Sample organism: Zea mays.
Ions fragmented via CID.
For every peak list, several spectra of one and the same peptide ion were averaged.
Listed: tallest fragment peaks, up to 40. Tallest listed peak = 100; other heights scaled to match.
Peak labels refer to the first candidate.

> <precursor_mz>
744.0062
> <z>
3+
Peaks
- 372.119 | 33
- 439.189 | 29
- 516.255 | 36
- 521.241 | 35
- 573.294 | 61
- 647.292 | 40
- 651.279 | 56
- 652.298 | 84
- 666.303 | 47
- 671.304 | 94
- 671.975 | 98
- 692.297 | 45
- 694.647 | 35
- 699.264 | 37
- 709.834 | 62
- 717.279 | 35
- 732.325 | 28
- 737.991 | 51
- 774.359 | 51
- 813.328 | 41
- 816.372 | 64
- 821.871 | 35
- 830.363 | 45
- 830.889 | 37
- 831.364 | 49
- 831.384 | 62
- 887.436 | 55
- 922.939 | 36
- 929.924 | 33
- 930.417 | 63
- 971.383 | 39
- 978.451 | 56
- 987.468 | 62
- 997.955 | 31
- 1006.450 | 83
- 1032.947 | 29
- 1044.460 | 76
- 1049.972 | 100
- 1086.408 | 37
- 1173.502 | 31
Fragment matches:
  573.29 y5
  816.37 y7 +NE
  930.42 y8 +N
  1044.46 y9 +N
  1173.50 y10 +E
  651.28 y11^2+ +Q
  821.87 y14^2+ +EIV
  652.30 y17^3+ +PNT
  1006.45 y18^2+ +G
  671.30 y18^3+
  1049.97 y19^2+ +S
  717.28 b7
  830.36 b8 +I
  692.30 y12-NH3^2+
  997.96 y18-NH3^2+
  699.26 b7-H2O
  813.33 b8-NH3
  737.99 prec-H2O^3+
Proposed peptides:
  MSGPNTEIVQENNNETHTSK 0.99
Monoisotopic mass: 2228.9968 Da
Explained intensity: 51%
Cleavages seen: 12 of 19